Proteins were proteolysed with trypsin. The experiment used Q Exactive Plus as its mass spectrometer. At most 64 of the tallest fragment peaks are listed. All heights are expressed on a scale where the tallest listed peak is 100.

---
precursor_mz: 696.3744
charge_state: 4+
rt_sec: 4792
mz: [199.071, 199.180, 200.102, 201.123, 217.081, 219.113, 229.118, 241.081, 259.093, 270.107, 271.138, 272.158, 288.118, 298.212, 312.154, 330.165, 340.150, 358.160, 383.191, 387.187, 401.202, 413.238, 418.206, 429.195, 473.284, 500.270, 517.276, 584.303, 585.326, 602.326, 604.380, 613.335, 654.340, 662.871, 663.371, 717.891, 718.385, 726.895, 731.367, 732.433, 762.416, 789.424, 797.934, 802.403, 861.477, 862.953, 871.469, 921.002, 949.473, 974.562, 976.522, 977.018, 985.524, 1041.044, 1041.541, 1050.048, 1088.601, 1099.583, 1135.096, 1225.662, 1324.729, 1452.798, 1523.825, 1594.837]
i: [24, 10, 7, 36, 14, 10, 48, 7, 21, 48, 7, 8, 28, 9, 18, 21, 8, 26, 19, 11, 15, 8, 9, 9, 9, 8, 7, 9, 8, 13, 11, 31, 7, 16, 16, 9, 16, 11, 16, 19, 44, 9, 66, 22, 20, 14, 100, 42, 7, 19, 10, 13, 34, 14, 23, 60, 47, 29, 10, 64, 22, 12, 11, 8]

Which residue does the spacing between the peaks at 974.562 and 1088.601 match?
The match is asparagine (N): gap 114.039, residue mass 114.043.

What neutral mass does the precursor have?
2781.468 Da = 4 × (m/z − 1.00728).

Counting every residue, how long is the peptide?
Peptide length = 25 residues.

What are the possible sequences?
ALLDTAVEEVFAAQVHNLEQSTLKR
Probability correct: 0.99
Next best: none found

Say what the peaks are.
  604.380 y(5)
  732.433 y(6) +Q
  861.477 y(7) +E
  974.562 y(8) +L
  1088.601 y(9) +N
  1225.662 y(10) +H
  613.335 y(10)^2
  1324.729 y(11) +V
  662.871 y(11)^2
  1452.798 y(12) +Q
  726.895 y(12)^2
  1523.825 y(13) +A
  762.416 y(13)^2
  797.934 y(14)^2 +A
  871.469 y(15)^2 +F
  921.002 y(16)^2 +V
  985.524 y(17)^2 +E
  1050.048 y(18)^2 +E
  1099.583 y(19)^2 +V
  1135.096 y(20)^2 +A
  298.212 b(3) +ALL
  413.238 b(4) +D
  585.326 b(6) +TA
  1041.541 b(10)
  717.891 y(12)-H2O^2
  718.385 y(12)-NH3^2
  789.424 y(14)-NH3^2
  862.953 y(15)-NH3^2
  976.522 y(17)-H2O^2
  977.018 y(17)-NH3^2
  1041.044 y(18)-H2O^2
  199.071 internal DT-H2O
  200.102 internal AQ
  217.081 internal DT
  219.113 internal FA
  241.081 internal EE-H2O
  259.093 internal EE
  270.107 internal DTA-H2O
  271.138 internal AAQ
  272.158 internal TAV
  288.118 internal DTA
  312.154 internal LDT-H2O
  330.165 internal LDT
  340.150 internal VEE-H2O
  358.160 internal VEE
  387.187 internal DTAV
  401.202 internal LDTA
  418.206 internal FAAQ
  429.195 internal AVEE
  663.371 y(11)^2 13C
Probable co-eluting peptide: DLQNLLVDETFAEEINAR [z=3] - b(2) 229.118, y(4) 473.284, b(5) 584.303, y(5) 602.326, y(6) 731.367, y(7) 802.403, y(8) 949.473